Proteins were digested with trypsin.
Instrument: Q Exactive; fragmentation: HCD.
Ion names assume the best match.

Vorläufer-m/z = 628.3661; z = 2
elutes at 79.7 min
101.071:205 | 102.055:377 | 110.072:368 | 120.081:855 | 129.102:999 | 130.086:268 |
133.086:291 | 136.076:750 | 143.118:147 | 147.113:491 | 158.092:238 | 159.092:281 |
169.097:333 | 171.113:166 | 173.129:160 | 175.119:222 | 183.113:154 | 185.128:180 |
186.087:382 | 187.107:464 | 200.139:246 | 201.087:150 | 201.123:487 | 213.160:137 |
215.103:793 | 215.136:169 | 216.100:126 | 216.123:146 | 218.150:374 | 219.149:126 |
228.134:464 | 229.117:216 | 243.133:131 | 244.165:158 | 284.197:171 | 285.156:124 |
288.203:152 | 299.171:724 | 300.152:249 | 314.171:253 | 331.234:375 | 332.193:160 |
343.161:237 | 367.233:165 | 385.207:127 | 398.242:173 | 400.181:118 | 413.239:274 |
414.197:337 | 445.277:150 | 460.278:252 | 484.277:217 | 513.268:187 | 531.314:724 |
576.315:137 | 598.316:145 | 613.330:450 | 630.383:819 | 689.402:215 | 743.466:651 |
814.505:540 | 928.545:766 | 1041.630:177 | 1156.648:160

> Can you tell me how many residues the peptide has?
Its length is 12 residues.

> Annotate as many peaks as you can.
y_1 147.113
y_2 218.150
y_3 331.234
y_4 460.278
y_5 531.314
y_6 630.383
y_7 743.466
y_8 814.505
y_9 928.545
y_10 1041.630
y_11 1156.648
b_2 215.103
b_5 513.268
y_1-H2O 129.102
y_1-NH3 130.086
y_2-H2O 200.139
y_2-NH3 201.123
a_2 187.107
internal ALV 284.197
internal INA 299.171
internal AEI 314.171
internal DIN 343.161
internal AEIA 385.207
internal NALV 398.242
internal LVAE 413.239
internal DINA 414.197
imm E 102.055

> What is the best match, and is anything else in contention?
VDINALVAEIAK (firm, 99%)